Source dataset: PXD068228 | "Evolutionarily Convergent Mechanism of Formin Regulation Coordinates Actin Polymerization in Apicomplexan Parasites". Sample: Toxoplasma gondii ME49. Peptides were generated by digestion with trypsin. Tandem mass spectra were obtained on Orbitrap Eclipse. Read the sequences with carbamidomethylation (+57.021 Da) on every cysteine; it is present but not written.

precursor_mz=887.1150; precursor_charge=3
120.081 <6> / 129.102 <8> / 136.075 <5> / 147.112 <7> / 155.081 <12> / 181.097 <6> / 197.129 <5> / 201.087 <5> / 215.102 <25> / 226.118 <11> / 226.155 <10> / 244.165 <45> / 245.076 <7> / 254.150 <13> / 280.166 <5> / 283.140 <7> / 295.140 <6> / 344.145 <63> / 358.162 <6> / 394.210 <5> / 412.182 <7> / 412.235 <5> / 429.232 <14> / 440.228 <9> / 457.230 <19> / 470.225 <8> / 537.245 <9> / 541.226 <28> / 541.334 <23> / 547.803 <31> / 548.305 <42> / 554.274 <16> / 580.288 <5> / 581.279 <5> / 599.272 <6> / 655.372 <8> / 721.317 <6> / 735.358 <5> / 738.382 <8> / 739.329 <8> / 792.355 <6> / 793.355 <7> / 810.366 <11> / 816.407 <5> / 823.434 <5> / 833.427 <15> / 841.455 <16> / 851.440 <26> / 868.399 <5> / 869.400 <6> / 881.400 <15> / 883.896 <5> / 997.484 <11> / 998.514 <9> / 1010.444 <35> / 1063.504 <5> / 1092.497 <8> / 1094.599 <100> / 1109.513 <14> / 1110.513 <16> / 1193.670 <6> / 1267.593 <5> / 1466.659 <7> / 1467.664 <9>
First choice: VDEIPQGEEPTAAEVPGVWNPTVPK [99%]
Theoretical neutral mass: 2658.3177 Da
Bonds covered: 12 of 24
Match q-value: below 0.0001
Taxon: Toxoplasma gondii
Neutral mass: 2658.323 Da
Order not fixed by the main ion series: V1-D2, Q6-E8, E9-E14, P16-V18, P21-V23
Assigned peaks:
129.102 → y(1)-H2O
147.112 → y(1)
155.081 → int. PG
197.129 → int. VP
201.087 → int. AE
215.102 → b(2)
226.118 → int. PQ
226.155 → y(2)-H2O
244.165 → y(2)
245.076 → int. DE
254.150 → int. VPG
283.140 → int. PQG
344.145 → b(3)
358.162 → int. DEI
412.182 → int. PQGE
429.232 → a(4)
440.228 → int. PGVW
457.230 → b(4)
470.225 → int. PTAAE
541.226 → int. PQGEE
541.334 → y(5)
547.803 → y(10) 2+
548.305 → y(10) 2+ isotope
554.274 → b(5)
655.372 → y(6)
841.455 → y(7)
868.399 → b(8)
1094.599 → y(10)
1193.670 → y(11)
1466.659 → b(14)
1467.664 → b(14) isotope